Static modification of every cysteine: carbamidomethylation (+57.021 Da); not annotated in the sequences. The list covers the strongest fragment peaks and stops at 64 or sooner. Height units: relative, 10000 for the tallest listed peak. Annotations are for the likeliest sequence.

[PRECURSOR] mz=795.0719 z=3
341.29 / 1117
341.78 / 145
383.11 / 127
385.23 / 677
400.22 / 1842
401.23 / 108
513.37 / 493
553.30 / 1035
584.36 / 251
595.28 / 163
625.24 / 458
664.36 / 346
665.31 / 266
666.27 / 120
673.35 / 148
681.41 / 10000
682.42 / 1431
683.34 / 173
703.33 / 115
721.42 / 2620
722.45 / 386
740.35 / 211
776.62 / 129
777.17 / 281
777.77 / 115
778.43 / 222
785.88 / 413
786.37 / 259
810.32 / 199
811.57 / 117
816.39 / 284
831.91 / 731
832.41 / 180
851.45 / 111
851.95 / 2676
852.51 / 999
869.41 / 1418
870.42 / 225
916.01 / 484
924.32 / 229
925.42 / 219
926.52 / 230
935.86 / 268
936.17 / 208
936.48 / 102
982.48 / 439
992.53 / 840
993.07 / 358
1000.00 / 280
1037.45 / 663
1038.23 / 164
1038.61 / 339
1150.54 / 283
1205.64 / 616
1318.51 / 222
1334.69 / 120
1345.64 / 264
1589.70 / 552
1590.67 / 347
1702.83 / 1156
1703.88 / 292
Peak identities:
y4	400.22
y5 +L	513.37
y6 +A	584.36
y7 +P	681.41
y7²⁺	341.29
y16²⁺	831.91
y18²⁺ +PA	916.01
y20²⁺ +PA	1000.00
b4	385.23
b6 +PA	553.30
b8 +PA	721.42
b14	1345.64
b16 +DE	1589.70
b17 +L	1702.83
b17²⁺	851.95
b19²⁺ +PA	936.17
b20²⁺ +L	992.53
b16-H2O²⁺	786.37
y4 iso1	401.23
y7 iso1	682.42
b8 iso1	722.45
b16 iso1	1590.67
b17 iso1	1703.88
Top hit: LAAEPAPAPPTDDVDELPALPAGR, fairly high
Monoisotopic mass: 2382.2067 Da | Mass error: -5.4 ppm | Matched intensity: 71% | Bond coverage: 9 of 23 | Taxon: Prymnesium parvum | Measured neutral mass: 2382.194 Da

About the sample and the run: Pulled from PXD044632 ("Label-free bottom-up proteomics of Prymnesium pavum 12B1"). The sample was sourced from Prymnesium parvum. The proteins were cleaved with trypsin. Spectra were acquired by CID fragmentation; the instrument was Orbitrap Fusion. Low-resolution MS/MS; allow 0.5 m/z on fragment masses.